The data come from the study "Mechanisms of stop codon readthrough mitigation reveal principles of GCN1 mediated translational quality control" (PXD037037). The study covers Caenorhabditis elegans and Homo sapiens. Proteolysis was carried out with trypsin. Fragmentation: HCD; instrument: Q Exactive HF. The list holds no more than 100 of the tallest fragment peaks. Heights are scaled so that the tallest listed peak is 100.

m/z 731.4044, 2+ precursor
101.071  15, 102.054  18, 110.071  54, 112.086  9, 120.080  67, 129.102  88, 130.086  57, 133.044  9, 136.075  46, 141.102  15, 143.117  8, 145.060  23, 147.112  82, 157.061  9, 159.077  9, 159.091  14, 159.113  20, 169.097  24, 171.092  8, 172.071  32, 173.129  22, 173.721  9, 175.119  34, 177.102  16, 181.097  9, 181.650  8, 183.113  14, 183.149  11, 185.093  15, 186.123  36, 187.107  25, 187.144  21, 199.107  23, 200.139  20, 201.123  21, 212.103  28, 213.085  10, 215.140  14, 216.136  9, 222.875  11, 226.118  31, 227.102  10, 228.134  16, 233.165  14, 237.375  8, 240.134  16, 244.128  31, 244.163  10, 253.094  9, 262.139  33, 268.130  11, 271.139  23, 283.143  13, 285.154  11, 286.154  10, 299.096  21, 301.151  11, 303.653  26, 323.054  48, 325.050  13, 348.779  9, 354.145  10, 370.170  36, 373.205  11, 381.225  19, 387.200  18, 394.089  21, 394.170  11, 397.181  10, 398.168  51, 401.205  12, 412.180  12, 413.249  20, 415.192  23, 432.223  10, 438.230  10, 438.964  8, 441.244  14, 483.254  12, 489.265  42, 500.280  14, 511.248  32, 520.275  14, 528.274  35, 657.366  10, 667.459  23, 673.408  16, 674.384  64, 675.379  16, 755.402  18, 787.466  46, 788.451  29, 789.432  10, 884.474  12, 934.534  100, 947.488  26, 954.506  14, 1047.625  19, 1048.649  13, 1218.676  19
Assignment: SGVGNIFIK[Carbamidomethyl]NLDK
Chance of being right: 90%
Formula: C65H108N18O20 | Bond coverage: 10 of 12 | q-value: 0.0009 | Order not fixed by the main ion series: S1-G2, N10-L11
Ion assignments: 934.534 is y7 | 129.102 is y1-H2O | 147.112 is y1 | 120.080 is F immonium | 674.384 is y5 | 130.086 is y1-NH3 | 398.168 is b5-NH3 | 787.466 is y6 | 489.265 is y4 | 528.274 is b6 | 262.139 is y2 | 511.248 is b6-NH3 | 244.128 is b3 | 226.118 is b3-H2O | 271.139 is VGN internal | 145.060 is b2 | 415.192 is b5 | 413.249 is IK[Carbamidomethyl]N internal | 1218.676 is y10 | 1047.625 is y8 | 387.200 is a5 | 500.280 is a6 | 283.143 is b4-H2O | 301.151 is b4 | 285.154 is GNI internal | 432.223 is GNIF internal | 397.181 is b5-H2O | 216.136 is a3